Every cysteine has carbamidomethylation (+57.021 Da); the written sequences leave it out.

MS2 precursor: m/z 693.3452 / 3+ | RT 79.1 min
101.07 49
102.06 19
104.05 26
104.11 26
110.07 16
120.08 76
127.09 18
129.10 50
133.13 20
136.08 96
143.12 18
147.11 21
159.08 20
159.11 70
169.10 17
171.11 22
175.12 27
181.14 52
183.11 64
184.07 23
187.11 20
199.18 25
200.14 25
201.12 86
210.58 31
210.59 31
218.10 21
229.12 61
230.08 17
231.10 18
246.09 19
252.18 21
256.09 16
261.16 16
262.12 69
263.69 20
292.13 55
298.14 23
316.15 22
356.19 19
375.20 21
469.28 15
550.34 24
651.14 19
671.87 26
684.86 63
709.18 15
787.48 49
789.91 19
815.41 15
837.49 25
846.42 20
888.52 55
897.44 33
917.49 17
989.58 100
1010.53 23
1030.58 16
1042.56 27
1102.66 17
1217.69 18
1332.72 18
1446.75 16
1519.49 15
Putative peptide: IDSANMNDDITTSLRGLNK
Reliability: 0.99
Modified residues: none; Mass error: +1.3 ppm; Taxon: Homo sapiens; Observed mass: 2077.014 Da; Order taken from the database: I1-D2, N5-M6, S13-L17
Fragment matches:
101.07 49 ?
102.06 19 ?
104.05 26 immonium M
104.11 26 ?
110.07 16 ?
120.08 76 ?
127.09 18 ?
129.10 50 y_1-H2O+
133.13 20 ?
136.08 96 ?
143.12 18 ?
147.11 21 y_1+
159.08 20 ?
159.11 70 ?
169.10 17 ?
171.11 22 ?
175.12 27 ?
181.14 52 ?
183.11 64 ?
184.07 23 ?
187.11 20 ?
199.18 25 ?
200.14 25 ?
201.12 86 a_2+
210.58 31 ?
210.59 31 ?
218.10 21 ?
229.12 61 b_2+
230.08 17 ?
231.10 18 ?
246.09 19 ?
252.18 21 ?
256.09 16 ?
261.16 16 y_2+
262.12 69 ?
263.69 20 ?
292.13 55 ?
298.14 23 b_3-H2O+
316.15 22 b_3+
356.19 19 ?
375.20 21 ?
469.28 15 ?
550.34 24 ?
651.14 19 ?
671.87 26 ?
684.86 63 ?
709.18 15 ?
787.48 49 y_7+
789.91 19 ?
815.41 15 ?
837.49 25 ?
846.42 20 y_15++
888.52 55 y_8+
897.44 33 ?
917.49 17 ?
989.58 100 y_9+
1010.53 23 ?
1030.58 16 ?
1042.56 27 ?
1102.66 17 y_10+
1217.69 18 y_11+
1332.72 18 y_12+
1446.75 16 y_13+
1519.49 15 ?

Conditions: Derived from Homo sapiens. Experimental condition: material: T lymphocyte nuclei; extract: TiO2 phosphopeptide enrichment; silac mix: resting vs IL-2 stimulated 5 min. Protease used: trypsin. Fragmentation method: HCD.